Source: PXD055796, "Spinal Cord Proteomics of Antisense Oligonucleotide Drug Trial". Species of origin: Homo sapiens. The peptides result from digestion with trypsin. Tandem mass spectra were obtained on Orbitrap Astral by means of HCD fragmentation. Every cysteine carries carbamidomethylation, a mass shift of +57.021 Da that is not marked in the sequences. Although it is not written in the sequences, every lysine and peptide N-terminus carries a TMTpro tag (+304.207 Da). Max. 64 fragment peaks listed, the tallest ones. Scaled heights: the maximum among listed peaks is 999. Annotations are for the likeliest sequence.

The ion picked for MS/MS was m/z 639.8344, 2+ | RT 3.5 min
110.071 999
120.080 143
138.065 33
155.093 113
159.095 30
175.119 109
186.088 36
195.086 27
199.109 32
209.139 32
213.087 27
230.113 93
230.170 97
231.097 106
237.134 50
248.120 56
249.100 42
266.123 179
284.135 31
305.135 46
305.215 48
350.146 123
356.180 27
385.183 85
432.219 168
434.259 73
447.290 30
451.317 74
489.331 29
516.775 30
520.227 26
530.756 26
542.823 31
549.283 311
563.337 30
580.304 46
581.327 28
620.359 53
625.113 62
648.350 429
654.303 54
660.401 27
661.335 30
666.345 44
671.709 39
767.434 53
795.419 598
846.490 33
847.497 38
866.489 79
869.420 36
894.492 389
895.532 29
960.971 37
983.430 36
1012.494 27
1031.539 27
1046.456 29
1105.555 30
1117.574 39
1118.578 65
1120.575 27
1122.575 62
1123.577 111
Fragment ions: 110.07 H immonium, 120.08 F immonium, 209.14 VH-CO internal, 230.11 y2-H2O, 231.10 y2-NH3, 237.13 VH internal, 248.12 y2, 266.12 HQ internal, 305.22 tag ion, 385.18 y3, 434.26 b1, 549.28 b2, 580.30 b7++, 620.36 a3, 648.35 b3, 795.42 b4, 866.49 a5, 894.49 b5, 1031.54 b6
Top candidate: EDVFVHQT - very strong, 99%
Modified residues: only the fixed ones; Mass error: -2.7 ppm; Explained intensity: 64%; Bond coverage: 7 of 7; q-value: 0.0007; Cleavage: one end was not made by the enzyme